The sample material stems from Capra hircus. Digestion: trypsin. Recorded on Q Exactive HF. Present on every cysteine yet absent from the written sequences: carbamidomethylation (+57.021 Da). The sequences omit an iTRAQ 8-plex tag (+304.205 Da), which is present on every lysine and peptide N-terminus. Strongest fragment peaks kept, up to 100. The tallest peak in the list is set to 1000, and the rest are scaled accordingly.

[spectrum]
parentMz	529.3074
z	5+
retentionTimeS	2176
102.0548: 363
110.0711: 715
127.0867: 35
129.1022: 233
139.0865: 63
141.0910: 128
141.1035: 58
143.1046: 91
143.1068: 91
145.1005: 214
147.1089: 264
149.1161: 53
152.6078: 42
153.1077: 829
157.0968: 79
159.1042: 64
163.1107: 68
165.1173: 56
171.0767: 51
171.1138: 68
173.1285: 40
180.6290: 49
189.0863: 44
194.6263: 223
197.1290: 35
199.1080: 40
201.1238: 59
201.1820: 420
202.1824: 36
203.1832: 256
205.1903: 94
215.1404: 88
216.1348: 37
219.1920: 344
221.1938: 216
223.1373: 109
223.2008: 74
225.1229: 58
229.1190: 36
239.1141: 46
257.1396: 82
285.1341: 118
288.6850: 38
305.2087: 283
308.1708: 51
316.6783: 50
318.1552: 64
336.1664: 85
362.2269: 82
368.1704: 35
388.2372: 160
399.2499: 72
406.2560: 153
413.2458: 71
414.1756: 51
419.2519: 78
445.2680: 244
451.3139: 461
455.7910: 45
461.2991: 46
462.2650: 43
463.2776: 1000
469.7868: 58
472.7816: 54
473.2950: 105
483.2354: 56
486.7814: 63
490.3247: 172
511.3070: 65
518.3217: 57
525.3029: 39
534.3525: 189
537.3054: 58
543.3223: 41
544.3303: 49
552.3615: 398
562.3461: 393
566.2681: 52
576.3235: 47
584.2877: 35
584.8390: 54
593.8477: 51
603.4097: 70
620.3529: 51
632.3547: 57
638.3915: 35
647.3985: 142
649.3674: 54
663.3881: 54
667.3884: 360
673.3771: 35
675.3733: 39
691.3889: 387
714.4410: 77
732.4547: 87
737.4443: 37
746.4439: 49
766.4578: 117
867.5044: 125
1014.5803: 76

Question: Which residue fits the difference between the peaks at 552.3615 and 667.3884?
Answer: Measured gap 115.0269 versus residue mass 115.0269: a match to asparagine (N) with deamidation.

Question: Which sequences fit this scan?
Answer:
1. TGVELGKPTHFTVN[Deamidated]TK (0.99)

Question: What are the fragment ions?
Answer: imm. E 102.0548, imm. H 110.0711, intact tag 305.2087, internal-PTH-H2O 318.1552, internal-PTH 336.1664, b1 406.2560, b2-H2O 445.2680, y1 451.3139, b2 463.2776, internal-PTHF 483.2354, a3 534.3525, b3-H2O 544.3303, y2 552.3615, b3 562.3461, y7²⁺ 576.3235, internal-LGK 603.4097, b7-H2O²⁺ 638.3915, b7²⁺ 647.3985, y3-H2O 649.3674, y3 667.3884, b4-H2O 673.3771, y9²⁺ 675.3733, b4 691.3889, internal-ELGK 732.4547, b9-H2O²⁺ 737.4443, b9²⁺ 746.4439, y4 766.4578, y5 867.5044, y6 1014.5803

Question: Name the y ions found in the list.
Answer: y1, y2, y3, y4, y5, y6, y7 and y9.

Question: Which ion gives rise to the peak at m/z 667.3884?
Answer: m/z 667.3884: y3, the last 3 residues (NTK), charge 1+.